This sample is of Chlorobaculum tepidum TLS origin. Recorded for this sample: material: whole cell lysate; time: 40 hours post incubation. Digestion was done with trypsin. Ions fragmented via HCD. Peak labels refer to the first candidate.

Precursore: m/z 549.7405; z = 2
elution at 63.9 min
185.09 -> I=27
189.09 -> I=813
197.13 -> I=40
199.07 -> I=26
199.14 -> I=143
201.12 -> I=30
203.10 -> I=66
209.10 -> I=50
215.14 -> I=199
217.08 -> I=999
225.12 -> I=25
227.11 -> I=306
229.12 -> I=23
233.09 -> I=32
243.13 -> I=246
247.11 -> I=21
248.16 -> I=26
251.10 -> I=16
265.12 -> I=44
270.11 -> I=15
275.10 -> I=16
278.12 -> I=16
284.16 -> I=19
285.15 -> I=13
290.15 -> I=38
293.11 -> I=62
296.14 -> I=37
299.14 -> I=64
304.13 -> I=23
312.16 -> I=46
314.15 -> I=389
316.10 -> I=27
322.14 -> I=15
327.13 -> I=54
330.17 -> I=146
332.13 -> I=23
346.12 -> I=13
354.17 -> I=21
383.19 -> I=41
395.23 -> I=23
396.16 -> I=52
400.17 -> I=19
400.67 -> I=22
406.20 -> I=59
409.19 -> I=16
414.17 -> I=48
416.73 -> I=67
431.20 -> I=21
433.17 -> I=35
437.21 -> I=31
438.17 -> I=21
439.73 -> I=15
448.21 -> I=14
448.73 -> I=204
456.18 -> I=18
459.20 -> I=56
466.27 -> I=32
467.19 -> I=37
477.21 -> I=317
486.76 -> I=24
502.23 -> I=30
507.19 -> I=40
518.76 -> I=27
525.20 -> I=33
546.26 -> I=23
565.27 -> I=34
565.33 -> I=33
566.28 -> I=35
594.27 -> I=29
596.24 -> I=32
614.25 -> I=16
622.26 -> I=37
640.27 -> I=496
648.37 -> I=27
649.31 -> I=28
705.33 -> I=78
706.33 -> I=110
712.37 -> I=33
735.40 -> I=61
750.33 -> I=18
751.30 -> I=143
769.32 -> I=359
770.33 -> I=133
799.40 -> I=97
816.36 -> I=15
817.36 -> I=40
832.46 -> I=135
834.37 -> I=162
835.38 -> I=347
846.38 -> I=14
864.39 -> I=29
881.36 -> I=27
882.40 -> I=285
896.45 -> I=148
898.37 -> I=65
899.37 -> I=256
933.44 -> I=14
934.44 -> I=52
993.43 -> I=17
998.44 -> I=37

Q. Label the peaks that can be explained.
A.
  227.11 y2
  314.15 y3
  477.21 y4
  640.27 y5
  769.32 y6
  882.40 y7
  217.08 b2
  330.17 b3
  209.10 y2-H2O
  296.14 y3-H2O
  751.30 y6-H2O
  864.39 y7-H2O
  993.43 y8-H2O
  199.07 b2-H2O
  312.16 b3-H2O
  189.09 a2
  215.14 int EL-CO
  225.12 int EL-H2O
  233.09 int YS-H2O
  243.13 int EL
  251.10 int YS
  265.12 int EY-CO
  275.10 int EY-H2O
  293.11 int EY
  299.14 int YY-CO
  304.13 int YSA-H2O
  322.14 int YSA
  327.13 int YY
  396.16 int YYS-H2O
  406.20 int LEY
  414.17 int YYS
  438.17 int EYY-H2O
  456.18 int EYY

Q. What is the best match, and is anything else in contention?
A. SELEYYSAH
Match confidence: 99%
Probable co-eluting peptide: TTPSM[Oxidation]VAFTK (2+), giving b2 203.10, y2 248.16, y3 395.23, y4 466.27, y5 565.33, y6 712.37, y7 799.40, y8 896.45